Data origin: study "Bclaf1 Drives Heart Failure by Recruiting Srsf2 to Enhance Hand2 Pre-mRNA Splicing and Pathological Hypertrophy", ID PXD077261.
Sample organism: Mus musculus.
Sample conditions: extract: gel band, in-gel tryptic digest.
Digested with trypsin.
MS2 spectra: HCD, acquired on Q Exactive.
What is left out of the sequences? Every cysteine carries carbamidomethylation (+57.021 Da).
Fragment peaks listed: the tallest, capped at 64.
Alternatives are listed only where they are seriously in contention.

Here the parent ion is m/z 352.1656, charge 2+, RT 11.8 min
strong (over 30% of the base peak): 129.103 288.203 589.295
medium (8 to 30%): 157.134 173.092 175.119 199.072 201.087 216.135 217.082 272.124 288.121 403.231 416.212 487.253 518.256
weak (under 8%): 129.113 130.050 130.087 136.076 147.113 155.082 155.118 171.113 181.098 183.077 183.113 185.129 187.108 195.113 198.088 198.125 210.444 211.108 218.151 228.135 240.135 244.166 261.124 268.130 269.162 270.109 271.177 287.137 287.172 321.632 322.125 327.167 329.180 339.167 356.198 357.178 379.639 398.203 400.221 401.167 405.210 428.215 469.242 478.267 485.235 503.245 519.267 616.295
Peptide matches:
1) ESAPGDK (confidence 0.80)
2) another sequence or form (confidence 0.20)
Assigned peaks:
129.10: y1-H2O+
130.09: y1-NH3+
147.11: y1+
199.07: b2-H2O+
217.08: b2+
270.11: b3-H2O+
288.12: b3+
398.20: y4-H2O+
416.21: y4+
469.24: y5-H2O+
487.25: y5+